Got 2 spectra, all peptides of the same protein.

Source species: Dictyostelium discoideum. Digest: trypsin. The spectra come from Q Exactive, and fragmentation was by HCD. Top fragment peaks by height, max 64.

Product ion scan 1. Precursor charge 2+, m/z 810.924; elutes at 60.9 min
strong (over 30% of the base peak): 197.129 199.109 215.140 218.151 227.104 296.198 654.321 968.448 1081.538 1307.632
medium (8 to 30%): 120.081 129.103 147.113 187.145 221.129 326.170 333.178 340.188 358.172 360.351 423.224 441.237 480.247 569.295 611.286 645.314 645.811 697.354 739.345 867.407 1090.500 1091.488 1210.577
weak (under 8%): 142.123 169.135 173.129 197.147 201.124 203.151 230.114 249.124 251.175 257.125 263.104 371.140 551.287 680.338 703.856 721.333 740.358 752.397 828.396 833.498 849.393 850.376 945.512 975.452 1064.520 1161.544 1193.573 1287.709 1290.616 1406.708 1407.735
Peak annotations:
| m/z | ion |
|---|---|
| 120.081 | imm. F |
| 129.103 | y1-18 |
| 147.113 | y1 |
| 187.145 | a2 |
| 197.129 | b2-18 |
| 199.109 | PE-28 internal |
| 201.124 | y2-17 |
| 215.140 | b2 |
| 218.151 | y2 |
| 227.104 | PE internal |
| 230.114 | TQ internal |
| 257.125 | QQ internal |
| 263.104 | FD internal |
| 296.198 | b3-18 |
| 326.170 | VPE internal |
| 333.178 | y3 |
| 340.188 | PEL internal |
| 358.172 | TQQ internal |
| 441.237 | PELT internal |
| 480.247 | y4 |
| 569.295 | PELTQ internal |
| 611.286 | y5 |
| 645.314 | y11-18^2 |
| 645.811 | y11-17^2 |
| 654.321 | y11^2 |
| 697.354 | PELTQQ internal |
| 703.856 | y12^2 |
| 721.333 | y6-18 |
| 739.345 | y6 |
| 849.393 | y7-18 |
| 850.376 | y7-17 |
| 867.407 | y7 |
| 968.448 | y8 |
| 1064.520 | y9-17 |
| 1081.538 | y9 |
| 1210.577 | y10 |
| 1290.616 | y11-17 |
| 1307.632 | y11 |
| 1406.708 | y12 |
Candidate peptides:
- ITVPELTQQMFDAK - 99%

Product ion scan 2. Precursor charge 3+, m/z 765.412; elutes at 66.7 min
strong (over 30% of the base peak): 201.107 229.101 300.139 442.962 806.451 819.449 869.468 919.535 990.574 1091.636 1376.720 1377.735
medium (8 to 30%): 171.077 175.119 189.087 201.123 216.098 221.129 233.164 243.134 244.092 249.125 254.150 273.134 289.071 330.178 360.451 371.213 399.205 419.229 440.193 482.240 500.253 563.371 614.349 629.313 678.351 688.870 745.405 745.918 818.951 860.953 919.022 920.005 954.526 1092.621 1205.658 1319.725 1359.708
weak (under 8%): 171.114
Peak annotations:
| m/z | ion |
|---|---|
| 171.114 | AV internal |
| 175.119 | y1 |
| 201.107 | PM-28 internal |
| 201.123 | VT internal |
| 216.098 | NT internal |
| 221.129 | TF-28 internal |
| 229.101 | PM internal |
| 244.092 | QD internal |
| 249.125 | TF internal |
| 300.139 | PMA internal |
| 399.205 | PMAV internal |
| 419.229 | AVTF internal |
| 440.193 | b5-18 |
| 500.253 | PMAVT internal |
| 563.371 | y4 |
| 688.870 | y12^2 |
| 745.405 | y13^2 |
| 806.451 | y6 |
| 818.951 | y14^2 |
| 819.449 | y14^2 isotope |
| 860.953 | y15-17^2 |
| 869.468 | y15^2 |
| 919.535 | y7 |
| 954.526 | y17^2 |
| 990.574 | y8 |
| 1091.636 | y9 |
| 1205.658 | y10 |
| 1319.725 | y11 |
| 1359.708 | y12-17 |
| 1376.720 | y12 |
| 1377.735 | y12 isotope |
Candidate peptides:
- GTPMAVTFIGNNTAIQDLFKR - 99%

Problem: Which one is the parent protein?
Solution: Tubulin beta chain (tubB, P32256).

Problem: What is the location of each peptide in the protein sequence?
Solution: ITVPELTQQMFDAK (289-302), GTPMAVTFIGNNTAIQDLFKR (365-385).

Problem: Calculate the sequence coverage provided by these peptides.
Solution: Together they cover 35 out of 455 residues (8%).